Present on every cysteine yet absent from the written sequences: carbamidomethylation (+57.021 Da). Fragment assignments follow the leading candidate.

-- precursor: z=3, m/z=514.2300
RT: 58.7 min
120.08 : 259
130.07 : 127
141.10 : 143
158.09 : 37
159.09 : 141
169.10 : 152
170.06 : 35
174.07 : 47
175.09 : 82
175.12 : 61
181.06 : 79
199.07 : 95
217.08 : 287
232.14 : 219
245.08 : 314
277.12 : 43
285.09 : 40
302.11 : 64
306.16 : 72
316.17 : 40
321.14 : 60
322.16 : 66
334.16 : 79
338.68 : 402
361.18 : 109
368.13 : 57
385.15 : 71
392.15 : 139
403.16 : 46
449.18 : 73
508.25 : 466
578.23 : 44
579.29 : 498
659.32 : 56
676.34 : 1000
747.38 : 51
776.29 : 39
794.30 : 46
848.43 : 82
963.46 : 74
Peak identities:
- 175.12: y1
- 232.14: y2
- 361.18: y3
- 508.25: y4
- 579.29: y5
- 676.34: y6
- 338.68: y6^2
- 747.38: y7
- 848.43: y8
- 963.46: y9
- 245.08: b2
- 392.15: b3
- 578.23: b4
- 794.30: b6
- 158.09: y1-NH3
- 659.32: y6-NH3
- 776.29: b6-H2O
- 217.08: a2
- 141.10: int AP-CO
- 169.10: int AP
- 302.11: int WD
- 306.16: int FW-CO
- 316.17: int PAF
- 334.16: int FW
- 385.15: int WDT-H2O
- 403.16: int WDT
- 449.18: int FWD
- 120.08: immonium F
- 159.09: immonium W
Plausible peptides:
1. DEFWDTAPAFEGR [99%]
Molecular formula: C70H93N17O23; Precursor error: +3.3 ppm; Share of listed intensity explained: 87%; Observed mass: 1539.668 Da

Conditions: The specimen is from Homo sapiens. Proteins were proteolysed with trypsin. The fragmentation method was HCD.